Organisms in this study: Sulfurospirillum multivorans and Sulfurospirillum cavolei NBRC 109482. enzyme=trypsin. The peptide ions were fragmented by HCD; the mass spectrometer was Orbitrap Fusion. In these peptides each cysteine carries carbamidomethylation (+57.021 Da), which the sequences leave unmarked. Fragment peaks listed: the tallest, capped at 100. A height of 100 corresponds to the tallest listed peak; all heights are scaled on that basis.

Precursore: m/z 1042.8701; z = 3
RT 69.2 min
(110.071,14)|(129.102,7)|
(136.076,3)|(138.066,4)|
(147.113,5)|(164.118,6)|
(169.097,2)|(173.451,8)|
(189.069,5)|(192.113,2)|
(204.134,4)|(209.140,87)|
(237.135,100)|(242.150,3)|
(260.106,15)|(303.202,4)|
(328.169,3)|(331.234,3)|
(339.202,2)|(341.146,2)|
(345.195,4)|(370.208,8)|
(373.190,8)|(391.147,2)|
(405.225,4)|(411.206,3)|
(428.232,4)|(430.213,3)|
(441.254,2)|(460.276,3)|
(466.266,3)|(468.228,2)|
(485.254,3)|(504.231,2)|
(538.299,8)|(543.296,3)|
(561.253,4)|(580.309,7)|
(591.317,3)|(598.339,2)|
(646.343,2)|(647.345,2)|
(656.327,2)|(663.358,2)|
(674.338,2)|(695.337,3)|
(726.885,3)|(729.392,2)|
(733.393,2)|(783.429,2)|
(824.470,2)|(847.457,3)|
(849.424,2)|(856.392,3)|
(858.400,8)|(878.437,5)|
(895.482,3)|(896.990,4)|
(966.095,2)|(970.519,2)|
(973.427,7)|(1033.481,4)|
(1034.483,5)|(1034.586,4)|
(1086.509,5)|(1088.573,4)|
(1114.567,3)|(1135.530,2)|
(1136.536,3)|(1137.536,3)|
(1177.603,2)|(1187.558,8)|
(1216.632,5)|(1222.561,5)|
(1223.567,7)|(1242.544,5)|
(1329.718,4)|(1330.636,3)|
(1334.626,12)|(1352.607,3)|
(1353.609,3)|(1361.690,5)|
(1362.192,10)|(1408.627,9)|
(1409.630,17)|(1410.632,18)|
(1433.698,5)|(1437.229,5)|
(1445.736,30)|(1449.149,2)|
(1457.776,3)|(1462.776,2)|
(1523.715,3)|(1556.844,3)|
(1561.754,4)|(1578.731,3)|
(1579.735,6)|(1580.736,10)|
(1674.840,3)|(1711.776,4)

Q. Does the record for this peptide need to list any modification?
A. No modification to report.

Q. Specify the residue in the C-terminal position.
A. It is lysine (K).

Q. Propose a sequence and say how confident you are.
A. HVPAPSGKPENPLQLQVFTLDYDNYVGK (99%)

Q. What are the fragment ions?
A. 110.071 = Imm-H | 129.102 = y1-H2O | 136.076 = Imm-Y | 147.113 = y1 | 169.097 = internal PA | 204.134 = y2 | 209.140 = a2 | 237.135 = b2 | 242.150 = internal LQ | 303.202 = y3 | 339.202 = internal PLQ | 341.146 = internal PEN | 370.208 = internal QLQ | 405.225 = b4 | 466.266 = y4 | 538.299 = internal PAPSGK | 580.309 = y5 | 695.337 = y6 | 726.885 = b14++ | 783.429 = b15++ | 847.457 = b16++ | 858.400 = y7 | 896.990 = b17++ | 970.519 = b18++ | 973.427 = y8 | 1086.509 = y9 | 1114.567 = b11 | 1187.558 = y10 | 1216.632 = b22++ | 1334.626 = y11 | 1361.690 = y24++ | 1362.192 = y24++ M+1 | 1433.698 = y12 | 1437.229 = y26-NH3++ | 1445.736 = y26++ | 1561.754 = y13 | 1674.840 = y14
Probable co-eluting peptide: GMALMGIGESTGEDAAMEAIK (2+, m/z 1041.48): 189.069 = b2 | 260.106 = b3 | 331.234 = y3 | 373.190 = b4 | 460.276 = y4 | 504.231 = b5 | 561.253 = b6 | 591.317 = y5 | 674.338 = b7 | 733.393 = y7 | 1034.483 = y10 | 1135.530 = y11 | 1222.561 = y12 | 1408.627 = y14 | 1578.731 = y16